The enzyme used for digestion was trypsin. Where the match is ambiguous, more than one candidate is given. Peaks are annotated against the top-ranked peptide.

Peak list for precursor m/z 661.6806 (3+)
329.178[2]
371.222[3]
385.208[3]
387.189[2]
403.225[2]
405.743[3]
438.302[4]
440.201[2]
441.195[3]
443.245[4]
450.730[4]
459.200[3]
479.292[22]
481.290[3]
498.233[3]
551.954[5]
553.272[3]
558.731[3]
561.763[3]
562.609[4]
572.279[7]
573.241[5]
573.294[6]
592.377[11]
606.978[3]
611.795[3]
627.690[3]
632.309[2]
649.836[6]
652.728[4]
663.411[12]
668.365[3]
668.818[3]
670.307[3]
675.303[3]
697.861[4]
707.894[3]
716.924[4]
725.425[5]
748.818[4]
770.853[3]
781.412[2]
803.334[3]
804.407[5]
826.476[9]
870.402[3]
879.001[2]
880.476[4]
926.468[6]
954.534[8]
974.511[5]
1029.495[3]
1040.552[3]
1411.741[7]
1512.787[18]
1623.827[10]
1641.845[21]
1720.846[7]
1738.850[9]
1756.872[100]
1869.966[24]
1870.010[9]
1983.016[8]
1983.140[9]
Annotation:
479.292 → y4
592.377 → y5
663.411 → y6
826.476 → y7
954.534 → y8
649.836 → y11^2
1411.741 → y12
1512.787 → y13
1641.845 → y14
1756.872 → y15
1869.966 → y16
572.279 → b5
1029.495 → b9
697.861 → y12-NH3^2
1623.827 → y14-H2O
1738.850 → y15-H2O
926.468 → y16-H2O^2
781.412 → b7-H2O
1983.016 → precursor
329.178 → internal TLN
Peptide: ILDETLNTEQYAIGFKK (prob. 0.99)
Mods: none | Elemental formula: C90H143N21O29 | Precursor error: -8.1 ppm | Intensity explained: 64% | Cleavages seen: 11 of 16 | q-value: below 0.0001 | Neutral mass: 1982.020 Da | Residues the ladder does not order: N7-E9, G14-K17